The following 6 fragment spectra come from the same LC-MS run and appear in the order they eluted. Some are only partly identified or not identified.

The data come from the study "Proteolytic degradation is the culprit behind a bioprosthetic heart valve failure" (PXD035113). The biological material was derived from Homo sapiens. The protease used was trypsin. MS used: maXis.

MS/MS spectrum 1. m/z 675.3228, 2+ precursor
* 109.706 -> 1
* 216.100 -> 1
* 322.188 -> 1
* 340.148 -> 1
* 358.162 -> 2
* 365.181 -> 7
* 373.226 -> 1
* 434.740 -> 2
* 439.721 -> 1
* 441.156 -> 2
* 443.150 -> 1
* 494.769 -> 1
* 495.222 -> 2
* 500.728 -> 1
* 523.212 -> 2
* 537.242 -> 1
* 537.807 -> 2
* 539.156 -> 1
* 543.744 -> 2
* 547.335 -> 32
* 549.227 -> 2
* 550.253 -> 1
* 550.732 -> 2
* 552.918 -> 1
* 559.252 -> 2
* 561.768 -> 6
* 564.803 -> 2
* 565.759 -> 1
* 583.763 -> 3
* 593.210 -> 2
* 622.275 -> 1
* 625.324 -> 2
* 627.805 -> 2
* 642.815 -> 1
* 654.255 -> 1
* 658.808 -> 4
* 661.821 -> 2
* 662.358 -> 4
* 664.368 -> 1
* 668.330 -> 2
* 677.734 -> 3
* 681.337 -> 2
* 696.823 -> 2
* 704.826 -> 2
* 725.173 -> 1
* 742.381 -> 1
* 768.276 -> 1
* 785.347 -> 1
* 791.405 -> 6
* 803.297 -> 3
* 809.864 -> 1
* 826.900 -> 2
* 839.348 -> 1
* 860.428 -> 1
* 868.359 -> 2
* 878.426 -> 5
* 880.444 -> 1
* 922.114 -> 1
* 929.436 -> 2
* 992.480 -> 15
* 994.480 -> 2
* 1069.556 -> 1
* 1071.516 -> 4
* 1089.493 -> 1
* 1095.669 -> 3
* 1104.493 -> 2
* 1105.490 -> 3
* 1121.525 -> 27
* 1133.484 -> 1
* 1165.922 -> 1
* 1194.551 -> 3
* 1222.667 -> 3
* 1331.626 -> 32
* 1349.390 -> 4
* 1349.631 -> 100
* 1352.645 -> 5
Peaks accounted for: {"322.19": "y2", "547.34": "y4", "662.36": "y5", "791.41": "y6", "878.43": "y7", "439.72": "y7++", "992.48": "y8", "1121.53": "y9", "358.16": "b3", "803.30": "b7", "860.43": "y7-H2O", "1104.49": "y9-NH3", "340.15": "b3-H2O", "1349.63": "precursor", "373.23": "internal PKF", "1105.49": "y9-NH3 isotope"}
Peptide: EVENSEDPKFR
ID confidence: high
Could also be: none in contention
Formula: C57H88N16O22
Monoisotopic mass: 1348.6259 Da
From protein: Vinculin (VCL, P18206)
Order not fixed by the main ion series: E1-V2, P8-K9, F10-R11

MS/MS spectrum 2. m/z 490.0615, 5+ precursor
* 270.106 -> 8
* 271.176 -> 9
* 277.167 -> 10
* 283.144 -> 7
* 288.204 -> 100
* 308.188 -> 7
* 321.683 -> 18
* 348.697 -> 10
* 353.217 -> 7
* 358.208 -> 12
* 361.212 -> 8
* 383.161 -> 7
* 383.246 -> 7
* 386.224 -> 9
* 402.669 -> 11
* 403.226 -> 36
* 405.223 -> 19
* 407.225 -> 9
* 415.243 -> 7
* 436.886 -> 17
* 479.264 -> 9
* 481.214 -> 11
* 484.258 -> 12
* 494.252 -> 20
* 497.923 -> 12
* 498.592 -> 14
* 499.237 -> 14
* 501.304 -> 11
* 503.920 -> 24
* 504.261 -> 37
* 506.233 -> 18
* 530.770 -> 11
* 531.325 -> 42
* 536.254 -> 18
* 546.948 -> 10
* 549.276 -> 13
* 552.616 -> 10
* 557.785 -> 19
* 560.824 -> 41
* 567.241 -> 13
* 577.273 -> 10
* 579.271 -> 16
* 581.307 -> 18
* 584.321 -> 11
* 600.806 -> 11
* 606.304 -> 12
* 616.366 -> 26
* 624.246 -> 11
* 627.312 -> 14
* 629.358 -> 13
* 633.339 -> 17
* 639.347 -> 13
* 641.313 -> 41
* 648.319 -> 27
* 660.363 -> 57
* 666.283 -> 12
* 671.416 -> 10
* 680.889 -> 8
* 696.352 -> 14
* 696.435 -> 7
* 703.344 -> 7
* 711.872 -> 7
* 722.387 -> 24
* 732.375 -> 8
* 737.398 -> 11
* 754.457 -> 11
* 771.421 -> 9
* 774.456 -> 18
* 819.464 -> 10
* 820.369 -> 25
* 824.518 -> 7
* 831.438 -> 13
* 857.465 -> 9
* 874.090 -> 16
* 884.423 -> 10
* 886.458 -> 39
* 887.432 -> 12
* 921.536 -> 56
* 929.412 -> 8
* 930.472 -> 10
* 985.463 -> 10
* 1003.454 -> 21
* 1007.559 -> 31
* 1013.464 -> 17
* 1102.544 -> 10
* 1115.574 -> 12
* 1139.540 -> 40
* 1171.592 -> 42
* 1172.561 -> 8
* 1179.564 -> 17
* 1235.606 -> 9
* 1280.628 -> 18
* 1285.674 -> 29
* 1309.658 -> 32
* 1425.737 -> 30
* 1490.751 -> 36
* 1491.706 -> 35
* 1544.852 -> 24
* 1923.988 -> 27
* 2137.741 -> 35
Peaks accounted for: {"288.20": "y2", "403.23": "y3", "531.33": "y4", "660.36": "y5", "1007.56": "y8", "560.82": "y9++", "629.36": "y10++", "722.39": "y12++", "271.18": "y2-NH3", "321.68": "y5-H2O++", "1425.74": "y12-H2O", "353.22": "b3-NH3", "771.42": "b8-H2O", "386.22": "b8-H2O++", "886.46": "b9-H2O", "887.43": "b9-NH3", "557.79": "b11-H2O++", "1171.59": "b12-H2O", "1172.56": "b12-NH3", "711.87": "b14-NH3++", "405.22": "internal LGPH", "577.27": "internal PHAGDV"}
Peptide: QKLGPHAGDVEGHLSFLEKDLR
ID confidence: fairly high
Could also be: none in contention
Formula: C108H172N32O33
Monoisotopic mass: 2445.2765 Da
From protein: Apolipoprotein A-IV (APOA4, P06727)
Order not fixed by the main ion series: Q1-V10, E11-G12, S15-L17, L21-R22

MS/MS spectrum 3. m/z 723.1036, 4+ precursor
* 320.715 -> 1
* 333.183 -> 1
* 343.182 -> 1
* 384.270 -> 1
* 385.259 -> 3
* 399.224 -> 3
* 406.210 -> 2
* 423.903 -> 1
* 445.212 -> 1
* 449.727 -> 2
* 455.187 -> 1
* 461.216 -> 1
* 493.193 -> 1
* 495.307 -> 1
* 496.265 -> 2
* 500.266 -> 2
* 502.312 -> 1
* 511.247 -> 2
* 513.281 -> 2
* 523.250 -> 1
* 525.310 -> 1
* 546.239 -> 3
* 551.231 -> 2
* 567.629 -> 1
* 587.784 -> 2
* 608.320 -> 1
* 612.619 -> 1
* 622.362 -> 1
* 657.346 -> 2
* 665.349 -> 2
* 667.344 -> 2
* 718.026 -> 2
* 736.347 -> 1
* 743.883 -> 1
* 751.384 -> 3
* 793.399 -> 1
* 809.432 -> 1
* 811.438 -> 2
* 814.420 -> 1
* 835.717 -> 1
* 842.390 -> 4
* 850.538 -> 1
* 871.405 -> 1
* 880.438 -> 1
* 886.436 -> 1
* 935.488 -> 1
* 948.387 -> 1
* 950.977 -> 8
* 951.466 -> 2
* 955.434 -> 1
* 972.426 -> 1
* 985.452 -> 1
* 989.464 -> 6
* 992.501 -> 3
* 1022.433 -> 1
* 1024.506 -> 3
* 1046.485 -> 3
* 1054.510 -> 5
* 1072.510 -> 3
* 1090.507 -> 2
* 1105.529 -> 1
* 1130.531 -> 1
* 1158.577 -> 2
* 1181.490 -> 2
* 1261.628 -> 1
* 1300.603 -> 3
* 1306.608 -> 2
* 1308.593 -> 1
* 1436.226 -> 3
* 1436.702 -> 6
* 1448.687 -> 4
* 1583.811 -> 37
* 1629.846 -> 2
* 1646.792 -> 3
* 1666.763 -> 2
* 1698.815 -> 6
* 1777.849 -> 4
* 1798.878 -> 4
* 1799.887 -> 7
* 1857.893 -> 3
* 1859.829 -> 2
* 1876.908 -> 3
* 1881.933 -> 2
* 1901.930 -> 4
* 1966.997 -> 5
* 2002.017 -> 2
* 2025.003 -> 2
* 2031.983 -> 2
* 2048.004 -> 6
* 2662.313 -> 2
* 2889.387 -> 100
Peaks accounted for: {"385.26": "y3", "743.88": "y11++", "496.27": "y11+++", "1583.81": "y12", "1698.82": "y13", "1799.89": "y14", "950.98": "y15++", "2048.00": "y16", "1024.51": "y16++", "842.39": "b6", "989.46": "b7", "1090.51": "b8", "1306.61": "b10", "835.72": "b19+++", "665.35": "b5-NH3", "972.43": "b7-NH3", "1072.51": "b8-H2O", "1300.60": "b20-H2O++", "2889.39": "precursor"}
Peptide: ELRPWC(+57.02)FTTDPNKRWELC(+57.02)DIPR
ID confidence: fairly high
Could also be: none in contention
Formula: C128H193N37O36S2
Monoisotopic mass: 2888.3850 Da
From protein: Plasminogen (PLG, P00747)
Order not fixed by the main ion series: E1-C6, N12-D19, I20-R22

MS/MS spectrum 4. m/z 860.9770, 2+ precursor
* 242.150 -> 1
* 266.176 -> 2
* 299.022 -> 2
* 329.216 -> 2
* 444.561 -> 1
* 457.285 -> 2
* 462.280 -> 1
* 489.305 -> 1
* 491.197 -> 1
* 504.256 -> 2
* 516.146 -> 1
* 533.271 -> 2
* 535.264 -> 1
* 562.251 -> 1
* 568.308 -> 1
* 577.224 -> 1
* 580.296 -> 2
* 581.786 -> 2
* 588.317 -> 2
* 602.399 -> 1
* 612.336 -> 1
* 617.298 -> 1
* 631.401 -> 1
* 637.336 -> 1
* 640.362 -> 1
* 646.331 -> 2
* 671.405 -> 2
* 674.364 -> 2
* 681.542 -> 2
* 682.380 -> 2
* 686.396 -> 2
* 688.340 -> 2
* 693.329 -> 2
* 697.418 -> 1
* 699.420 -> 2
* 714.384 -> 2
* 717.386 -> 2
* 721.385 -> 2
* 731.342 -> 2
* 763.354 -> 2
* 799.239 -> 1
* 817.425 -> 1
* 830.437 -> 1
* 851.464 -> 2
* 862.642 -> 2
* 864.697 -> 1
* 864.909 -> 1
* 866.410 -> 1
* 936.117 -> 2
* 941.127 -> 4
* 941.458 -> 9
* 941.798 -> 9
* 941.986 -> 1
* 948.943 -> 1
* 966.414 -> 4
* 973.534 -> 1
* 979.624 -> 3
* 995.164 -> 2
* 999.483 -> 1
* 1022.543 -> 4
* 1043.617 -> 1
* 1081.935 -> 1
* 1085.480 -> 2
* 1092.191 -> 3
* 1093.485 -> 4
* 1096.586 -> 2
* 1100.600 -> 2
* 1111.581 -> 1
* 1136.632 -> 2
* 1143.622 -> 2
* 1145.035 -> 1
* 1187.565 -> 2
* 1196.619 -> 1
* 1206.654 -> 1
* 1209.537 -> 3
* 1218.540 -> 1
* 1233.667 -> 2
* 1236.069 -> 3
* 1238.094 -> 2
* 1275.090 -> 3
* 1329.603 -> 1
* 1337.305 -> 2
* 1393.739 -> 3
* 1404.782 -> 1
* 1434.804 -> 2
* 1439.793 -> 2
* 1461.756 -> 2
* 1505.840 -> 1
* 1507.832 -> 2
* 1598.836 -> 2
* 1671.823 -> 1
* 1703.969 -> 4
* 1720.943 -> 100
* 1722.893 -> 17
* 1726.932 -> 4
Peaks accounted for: {"489.31": "y4", "602.40": "y5", "1022.54": "y8", "1505.84": "y12", "329.22": "b3", "457.29": "b4", "1461.76": "b12", "568.31": "b5-H2O", "682.38": "b6-NH3"}
Peptide: SKLQEIYQELTQLK
ID confidence: fairly high
Could also be: none in contention
Formula: C77H129N19O25
Monoisotopic mass: 1719.9407 Da
Order not fixed by the main ion series: S1-K2, E5-I6, Y7-E9, T11-Q12, L13-K14

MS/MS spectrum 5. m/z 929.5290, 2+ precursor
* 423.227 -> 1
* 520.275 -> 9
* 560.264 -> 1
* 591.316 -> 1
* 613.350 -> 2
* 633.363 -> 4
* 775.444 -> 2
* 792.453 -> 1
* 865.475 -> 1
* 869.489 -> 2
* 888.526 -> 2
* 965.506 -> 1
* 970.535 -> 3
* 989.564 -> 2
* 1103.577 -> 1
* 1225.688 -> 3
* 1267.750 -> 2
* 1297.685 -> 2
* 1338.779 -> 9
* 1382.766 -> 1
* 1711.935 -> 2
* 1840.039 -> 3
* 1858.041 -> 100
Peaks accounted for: {"423.23": "y3", "520.28": "y4", "633.36": "y5", "869.49": "y7", "970.54": "y8", "1267.75": "y11", "1382.77": "y12", "865.48": "y15++", "591.32": "b5", "775.44": "b7", "888.53": "b8", "989.56": "b9", "1225.69": "b11", "613.35": "b11++", "1338.78": "b12", "1711.94": "b15", "1858.04": "precursor"}
Peptide: KFSLDALITHVLPFEK
ID confidence: high
Could also be: none in contention
Formula: C89H140N20O23
Monoisotopic mass: 1857.0400 Da
Order not fixed by the main ion series: F2-L4, A6-L7, H10-V11, F14-E15

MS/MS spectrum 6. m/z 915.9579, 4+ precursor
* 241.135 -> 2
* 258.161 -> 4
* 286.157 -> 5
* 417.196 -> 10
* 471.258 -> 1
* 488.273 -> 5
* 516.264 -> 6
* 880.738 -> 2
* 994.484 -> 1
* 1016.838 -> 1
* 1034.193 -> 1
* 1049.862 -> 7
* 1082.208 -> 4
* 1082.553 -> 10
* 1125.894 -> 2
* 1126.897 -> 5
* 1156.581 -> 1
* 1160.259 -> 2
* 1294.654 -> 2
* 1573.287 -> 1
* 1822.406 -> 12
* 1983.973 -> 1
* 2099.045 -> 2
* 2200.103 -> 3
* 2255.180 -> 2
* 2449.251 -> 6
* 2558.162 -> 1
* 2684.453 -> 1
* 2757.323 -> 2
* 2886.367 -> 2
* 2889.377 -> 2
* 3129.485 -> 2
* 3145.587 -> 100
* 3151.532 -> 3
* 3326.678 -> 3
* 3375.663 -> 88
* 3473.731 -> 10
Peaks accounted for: {"2449.25": "y20", "1016.84": "y25+++", "3145.59": "y26", "1573.29": "y26++", "1082.21": "y27+++", "3375.66": "y28", "1125.89": "y28+++", "286.16": "b2", "417.20": "b3", "516.26": "b4", "258.16": "a2", "488.27": "a4"}
Peptide: WVMVPMMSLHHLTIPYFRDEELSC(+57.02)TVVELK
ID confidence: low
Could also be: none in contention